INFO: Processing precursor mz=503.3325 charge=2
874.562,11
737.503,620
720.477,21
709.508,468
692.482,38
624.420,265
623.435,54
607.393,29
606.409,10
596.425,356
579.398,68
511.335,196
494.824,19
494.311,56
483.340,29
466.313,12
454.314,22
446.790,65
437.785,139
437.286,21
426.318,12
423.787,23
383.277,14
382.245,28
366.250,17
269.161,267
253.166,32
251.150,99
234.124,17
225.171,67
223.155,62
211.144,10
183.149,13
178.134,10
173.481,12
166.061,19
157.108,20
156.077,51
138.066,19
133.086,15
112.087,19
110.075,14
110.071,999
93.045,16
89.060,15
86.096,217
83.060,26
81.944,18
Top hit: RLLAGILHL
How sure: very likely, 85%
Alternative assignments: RILAGILHL (long shot, 15%)
I/L variants: identical fragment masses.
Modifications: none
Molecular formula: C47H84N14O10
Monoisotopic mass: 1004.6495 Da
Explained intensity: 86%
Cleavages seen: 6 of 8
Neutral mass: 1004.650 Da
Matched peaks (first sequence): 86.10 imm L/I, 110.07 imm H, 112.09 imm R-NH3, 251.15 y2-H2O, 253.17 b2-NH3, 269.16 y2, 366.25 b3-NH3, 382.25 y3, 383.28 b3, 426.32 a4, 437.29 b4-NH3, 437.79 b8++, 454.31 b4, 483.34 a5, 494.31 b5-NH3, 494.82 precursor-NH3++, 511.34 b5, 596.43 a6, 606.41 b6-H2O, 607.39 b6-NH3, 624.42 b6, 709.51 a7, 720.48 b7-NH3, 737.50 b7, 874.56 b8

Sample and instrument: Organism: Homo sapiens. Sample conditions: run type: fraction series; strain: SK-N-MC expressing HLA-A*02:01; material: cells; health: Ewing sarcoma; treatment: interferon gamma; dose: 100 IU/mL; time: 24 h; extract: HLA class I peptides (bb7.2 immunoprecipitation); fraction: 6. The analysis was done without digesting the sample with a protease. Run on Orbitrap Fusion, fragmented with HCD.